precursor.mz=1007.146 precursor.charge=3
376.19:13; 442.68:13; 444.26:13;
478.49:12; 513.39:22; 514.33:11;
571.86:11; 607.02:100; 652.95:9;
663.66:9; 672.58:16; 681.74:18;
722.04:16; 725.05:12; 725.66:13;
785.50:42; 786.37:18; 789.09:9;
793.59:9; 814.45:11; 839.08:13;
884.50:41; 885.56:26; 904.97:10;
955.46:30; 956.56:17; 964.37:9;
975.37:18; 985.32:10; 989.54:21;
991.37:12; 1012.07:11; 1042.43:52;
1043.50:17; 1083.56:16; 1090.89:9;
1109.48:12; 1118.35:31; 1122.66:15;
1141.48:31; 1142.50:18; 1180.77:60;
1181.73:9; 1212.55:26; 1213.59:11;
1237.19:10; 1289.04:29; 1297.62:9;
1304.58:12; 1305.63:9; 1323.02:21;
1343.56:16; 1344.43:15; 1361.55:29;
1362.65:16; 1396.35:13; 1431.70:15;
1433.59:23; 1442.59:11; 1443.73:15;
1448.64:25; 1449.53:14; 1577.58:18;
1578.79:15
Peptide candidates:
#1 (+229.16)-DVPEDVAQEMVESGYVC(+125.05)EGDHK(+229.16) [0.99]
Mods: a TMT 6/10/11-plex tag on the N-terminus, N-ethylmaleimide on C17 and a TMT 6/10/11-plex tag on K22 | Monoisotopic mass: 3018.3992 Da | Bond coverage: 15 of 21 | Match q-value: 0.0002 | Order not shown by the fragments: D1-V2, P3-D5, E18-H21
Interpreted peaks:
376.19:13 (y1); 442.68:13 (?); 444.26:13 (b2);
478.49:12 (?); 513.39:22 (y2 or a3); 514.33:11 (?);
571.86:11 (?); 607.02:100 (b9++); 652.95:9 (y8++);
663.66:9 (?); 672.58:16 (?); 681.74:18 (?);
722.04:16 (b11++); 725.05:12 (?); 725.66:13 (?);
785.50:42 (b5); 786.37:18 (?); 789.09:9 (?);
793.59:9 (?); 814.45:11 (y5); 839.08:13 (y12++);
884.50:41 (b6); 885.56:26 (b6 isotope); 904.97:10 (?);
955.46:30 (b7); 956.56:17 (b7 isotope); 964.37:9 (?);
975.37:18 (?); 985.32:10 (?); 989.54:21 (b16++);
991.37:12 (?); 1012.07:11 (?); 1042.43:52 (y6);
1043.50:17 (y6 isotope); 1083.56:16 (b8); 1090.89:9 (?);
1109.48:12 (?); 1118.35:31 (y17++); 1122.66:15 (?);
1141.48:31 (y7); 1142.50:18 (y7 isotope); 1180.77:60 (?);
1181.73:9 (?); 1212.55:26 (b9); 1213.59:11 (b9 isotope);
1237.19:10 (?); 1289.04:29 (y20++); 1297.62:9 (?);
1304.58:12 (y8); 1305.63:9 (y8 isotope); 1323.02:21 (b21++);
1343.56:16 (b10); 1344.43:15 (b10 isotope); 1361.55:29 (y9);
1362.65:16 (y9 isotope); 1396.35:13 (?); 1431.70:15 (?);
1433.59:23 (?); 1442.59:11 (b11); 1443.73:15 (?);
1448.64:25 (y10); 1449.53:14 (y10 isotope); 1577.58:18 (y11);
1578.79:15 (?)

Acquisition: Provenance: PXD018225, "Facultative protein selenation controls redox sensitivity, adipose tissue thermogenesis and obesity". The sample comes from Mus musculus. Proteins were subjected to digestion with trypsin. The peptide ions were fragmented by CID; the mass spectrometer was LTQ Orbitrap Velos. Fragment masses are of low resolution, good to about 0.5 m/z.